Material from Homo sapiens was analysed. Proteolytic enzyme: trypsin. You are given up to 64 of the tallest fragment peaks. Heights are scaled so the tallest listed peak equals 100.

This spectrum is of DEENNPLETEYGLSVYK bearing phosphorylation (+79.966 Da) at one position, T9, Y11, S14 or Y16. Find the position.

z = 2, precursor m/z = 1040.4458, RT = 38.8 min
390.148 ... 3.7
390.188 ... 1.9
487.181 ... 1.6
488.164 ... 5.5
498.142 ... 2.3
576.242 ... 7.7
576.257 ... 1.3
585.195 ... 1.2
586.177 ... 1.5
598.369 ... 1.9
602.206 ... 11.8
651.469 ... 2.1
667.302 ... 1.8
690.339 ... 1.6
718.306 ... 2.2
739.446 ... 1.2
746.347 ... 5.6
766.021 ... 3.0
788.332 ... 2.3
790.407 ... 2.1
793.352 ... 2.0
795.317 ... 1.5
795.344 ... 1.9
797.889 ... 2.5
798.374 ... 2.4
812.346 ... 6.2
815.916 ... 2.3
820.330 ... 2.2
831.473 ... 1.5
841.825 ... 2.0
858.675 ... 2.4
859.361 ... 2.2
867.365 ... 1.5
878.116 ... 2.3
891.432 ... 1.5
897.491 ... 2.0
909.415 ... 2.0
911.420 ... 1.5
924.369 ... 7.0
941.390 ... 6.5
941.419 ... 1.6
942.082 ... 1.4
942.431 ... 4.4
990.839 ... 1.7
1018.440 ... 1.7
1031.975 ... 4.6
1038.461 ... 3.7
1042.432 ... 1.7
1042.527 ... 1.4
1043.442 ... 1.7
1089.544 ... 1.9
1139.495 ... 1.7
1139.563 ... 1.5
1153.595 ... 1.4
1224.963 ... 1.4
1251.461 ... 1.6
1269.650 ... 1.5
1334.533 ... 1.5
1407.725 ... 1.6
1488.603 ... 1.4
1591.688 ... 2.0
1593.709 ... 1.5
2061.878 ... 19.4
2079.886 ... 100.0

y_2 at 390.148 and b_14 at 1591.688 can be matched with the modification on Y16, but not with it on S14. There is a fit between y_2 at 390.148, y_4 at 576.242 and y_6 at 746.347 and Y16, and none between y_2 at 390.148, y_4 at 576.242 and y_6 at 746.347 and Y11. Take y_4 at 576.242, y_6 at 746.347 and y_8 at 1038.461: this evidence fits Y16 and not T9. The residue carrying it is Y16: DEENNPLETEYGLSVY[+79.9663]K.

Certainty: high
What each peak is: 390.148: y_2, 487.181: internal-EENN, 488.164: b_4, 576.242: y_4, 602.206: b_5, 746.347: y_6, 795.317: b_7-NH3, 812.346: b_7, 909.415: y_7, 924.369: b_8-NH3, 941.390: b_8, 1038.461: y_8, 1042.432: b_9, 1043.442: b_9 13C, 1139.495: y_9, 1334.533: b_11, 1591.688: b_14, 2079.886: parent